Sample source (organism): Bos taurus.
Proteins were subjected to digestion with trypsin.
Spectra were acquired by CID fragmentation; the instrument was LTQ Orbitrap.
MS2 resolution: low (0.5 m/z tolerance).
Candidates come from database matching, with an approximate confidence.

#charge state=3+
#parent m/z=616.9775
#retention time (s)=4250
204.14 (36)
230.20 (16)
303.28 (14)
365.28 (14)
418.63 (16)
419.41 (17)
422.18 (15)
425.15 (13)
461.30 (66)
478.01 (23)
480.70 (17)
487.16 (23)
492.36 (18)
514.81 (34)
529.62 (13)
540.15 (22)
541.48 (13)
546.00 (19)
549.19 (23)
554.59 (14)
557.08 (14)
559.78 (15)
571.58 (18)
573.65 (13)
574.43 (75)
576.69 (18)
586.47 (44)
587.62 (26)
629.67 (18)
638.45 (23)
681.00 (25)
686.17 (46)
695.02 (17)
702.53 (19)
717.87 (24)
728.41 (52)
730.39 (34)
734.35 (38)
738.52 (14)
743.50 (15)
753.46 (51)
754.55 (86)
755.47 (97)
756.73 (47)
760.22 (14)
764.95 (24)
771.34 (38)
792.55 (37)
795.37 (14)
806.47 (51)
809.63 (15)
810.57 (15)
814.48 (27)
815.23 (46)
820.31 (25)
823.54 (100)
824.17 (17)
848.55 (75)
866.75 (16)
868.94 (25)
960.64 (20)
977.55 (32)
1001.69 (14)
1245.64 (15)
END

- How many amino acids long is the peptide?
  17 residues.

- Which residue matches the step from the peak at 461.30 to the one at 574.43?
  Measured gap 113.13 versus residue mass 113.08: a match to leucine or isoleucine (L/I).

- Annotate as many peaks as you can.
  204.14,y2
230.20,b2
303.28,y3
425.15,y8++
461.30,y5
492.36,b9-H2O++
540.15,y10++
574.43,y6
586.47,b5
638.45,b11++
695.02,b12++
734.35,y7
738.52,b13++
753.46,b7-H2O
764.95,b14-H2O++
771.34,b7
814.48,b15-H2O++
823.54,b15++
848.55,y8
977.55,y9
1001.69,b9

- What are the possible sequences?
  TKENINATENC[Carbamidomethyl]ISAVGK 0.99